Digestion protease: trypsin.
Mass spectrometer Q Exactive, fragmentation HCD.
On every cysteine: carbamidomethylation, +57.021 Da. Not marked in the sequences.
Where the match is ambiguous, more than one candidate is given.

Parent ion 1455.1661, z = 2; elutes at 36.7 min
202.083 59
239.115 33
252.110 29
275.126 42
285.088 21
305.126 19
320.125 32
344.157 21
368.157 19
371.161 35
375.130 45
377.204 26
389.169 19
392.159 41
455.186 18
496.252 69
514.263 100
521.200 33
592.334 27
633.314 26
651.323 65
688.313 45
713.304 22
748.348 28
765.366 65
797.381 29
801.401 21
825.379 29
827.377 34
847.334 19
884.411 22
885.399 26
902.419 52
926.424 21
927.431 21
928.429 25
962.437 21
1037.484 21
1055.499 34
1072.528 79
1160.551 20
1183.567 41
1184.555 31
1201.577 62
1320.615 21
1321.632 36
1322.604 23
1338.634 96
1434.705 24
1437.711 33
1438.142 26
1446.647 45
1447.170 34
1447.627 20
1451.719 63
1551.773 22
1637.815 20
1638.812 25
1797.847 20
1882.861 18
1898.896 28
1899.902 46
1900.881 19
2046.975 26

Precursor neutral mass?
Take the m/z, subtract 1.00728, multiply what remains by 2, and you get 2908.318 Da.

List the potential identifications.
SNW[+3.9949]EAGNTFTCSVLHEGLHNHHTEK (90%)

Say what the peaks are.
b2 at 202.083 | int. HT at 239.115 | int. HN at 252.110 | int. HH at 275.126 | int. NW[+3.9949] at 305.126 | int. W[+3.9949]E at 320.125 | int. AGNT at 344.157 | int. HTE at 368.157 | b3-NH3 at 375.130 | y3 at 377.204 | int. HNH at 389.169 | b3 at 392.159 | y4-H2O at 496.252 | y4 at 514.263 | b4 at 521.200 | y5-H2O at 633.314 | y5 at 651.323 | y6 at 765.366 | y7-H2O at 884.411 | y7-NH3 at 885.399 | y7 at 902.419 | y9-NH3 at 1055.499 | y9 at 1072.528 | y10-H2O at 1183.567 | y10-NH3 at 1184.555 | y10 at 1201.577 | y11-H2O at 1320.615 | y11 at 1338.634 | parent-NH3++ at 1446.647 | y12 at 1451.719 | y14 at 1637.815 | y14 13C at 1638.812 | y15 at 1797.847 | y16 at 1898.896 | y16 13C at 1899.902

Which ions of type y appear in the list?
y3, y4, y5, y6, y7, y9, y10, y11, y12, y14, y15 and y16.